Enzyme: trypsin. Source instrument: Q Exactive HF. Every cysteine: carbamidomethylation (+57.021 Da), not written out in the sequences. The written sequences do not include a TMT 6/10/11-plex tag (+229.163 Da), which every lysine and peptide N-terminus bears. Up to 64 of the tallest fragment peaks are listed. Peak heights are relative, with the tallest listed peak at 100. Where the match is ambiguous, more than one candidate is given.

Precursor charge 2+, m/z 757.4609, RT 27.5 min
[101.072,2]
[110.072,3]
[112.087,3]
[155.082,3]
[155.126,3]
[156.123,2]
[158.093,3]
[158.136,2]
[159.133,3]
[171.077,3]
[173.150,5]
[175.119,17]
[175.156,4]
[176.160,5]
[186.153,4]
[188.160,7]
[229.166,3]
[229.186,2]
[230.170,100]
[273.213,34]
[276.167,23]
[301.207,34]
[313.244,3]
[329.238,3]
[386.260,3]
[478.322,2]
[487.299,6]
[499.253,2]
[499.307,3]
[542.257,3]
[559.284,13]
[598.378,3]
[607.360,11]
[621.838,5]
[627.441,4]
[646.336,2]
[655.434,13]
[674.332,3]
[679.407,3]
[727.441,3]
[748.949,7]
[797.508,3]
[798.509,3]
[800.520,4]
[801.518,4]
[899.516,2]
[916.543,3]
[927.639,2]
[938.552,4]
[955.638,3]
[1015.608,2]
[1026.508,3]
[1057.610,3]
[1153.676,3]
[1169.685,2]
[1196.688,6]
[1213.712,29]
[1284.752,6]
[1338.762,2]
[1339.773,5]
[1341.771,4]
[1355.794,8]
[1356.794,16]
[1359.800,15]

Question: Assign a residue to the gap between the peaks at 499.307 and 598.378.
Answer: The two peaks differ by 99.071; this matches valine (V), residue mass 99.068.

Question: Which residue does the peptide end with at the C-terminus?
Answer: Arginine (R)

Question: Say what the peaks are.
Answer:
- 175.119: y1 +R
- 276.167: y2 +T
- 559.284: y5 +PGE
- 916.543: y6 +K
- 1015.608: y7 +V
- 1213.712: y9 +PT
- 607.360: y9++
- 301.207: b1 +A
- 499.307: b3 +PT
- 598.378: b4 +V
- 955.638: b5 +K
- 478.322: b5++
- 158.093: y1-NH3
- 542.257: y5-NH3
- 899.516: y6-NH3
- 1196.688: y9-NH3
- 273.213: a1
- 927.639: a5
- 748.949: parent-NH3++
- 155.082: int. PG
- 655.434: int. PTVK
- 112.087: imm(R-NH3)
- 230.170: tag ion

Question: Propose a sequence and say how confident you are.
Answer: APTVKPGETR (99%)

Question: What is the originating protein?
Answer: Titin (Ttn, A2ASS6), residues 862 to 871.

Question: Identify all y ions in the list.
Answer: y1, y2, y5, y6, y7 and y9.

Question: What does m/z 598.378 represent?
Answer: What appears at m/z 598.378 is b4, namely the first 4 residues (APTV), charge 1+.